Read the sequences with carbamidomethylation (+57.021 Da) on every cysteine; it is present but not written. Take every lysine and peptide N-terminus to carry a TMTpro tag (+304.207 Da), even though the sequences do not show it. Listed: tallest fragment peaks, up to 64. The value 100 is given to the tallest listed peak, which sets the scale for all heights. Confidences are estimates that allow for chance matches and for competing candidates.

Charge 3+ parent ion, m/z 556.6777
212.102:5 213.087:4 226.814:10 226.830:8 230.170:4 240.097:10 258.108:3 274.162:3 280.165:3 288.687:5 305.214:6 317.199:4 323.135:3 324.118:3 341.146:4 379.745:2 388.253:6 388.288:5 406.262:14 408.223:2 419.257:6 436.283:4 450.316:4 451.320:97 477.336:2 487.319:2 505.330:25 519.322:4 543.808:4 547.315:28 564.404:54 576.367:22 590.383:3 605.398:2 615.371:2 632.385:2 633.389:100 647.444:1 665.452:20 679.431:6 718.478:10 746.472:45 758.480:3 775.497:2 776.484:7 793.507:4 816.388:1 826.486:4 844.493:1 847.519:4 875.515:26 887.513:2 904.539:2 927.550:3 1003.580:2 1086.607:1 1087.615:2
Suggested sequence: TVAGLEQTLK - 0.99
Modifications: only the fixed ones | Theoretical neutral mass: 1667.0115 Da | Explained intensity: 77% | Organism: Bdellovibrio bacteriovorus | Residues whose order the peaks leave open: none
Annotated peaks:
240.097: internal-EQ-H2O
258.108: internal-EQ
305.214: whole tag
388.253: y4-H2O^2+
406.262: b1
451.320: y1
477.336: a2
487.319: b2-H2O
505.330: b2
564.404: y2
576.367: b3
605.398: a4
633.389: b4
647.444: y3-H2O
665.452: y3
718.478: a5
746.472: b5
775.497: y4-H2O
776.484: y4-NH3
793.507: y4
847.519: a6
875.515: b6
904.539: y5-H2O
1003.580: b7
1086.607: b8-H2O
1087.615: b8-H2O isotope

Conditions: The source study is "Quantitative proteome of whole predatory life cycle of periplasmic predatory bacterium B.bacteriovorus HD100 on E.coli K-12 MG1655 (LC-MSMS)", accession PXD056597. Sample species: Bdellovibrio bacteriovorus HD100. Conditions of this sample: strain: HD100 and K-12 MG1655; material: cell pellet; genotype: wild type; medium: Ca/HEPES buffer. Proteolysis was carried out with trypsin. Measurements were performed with Orbitrap Fusion Lumos as the instrument.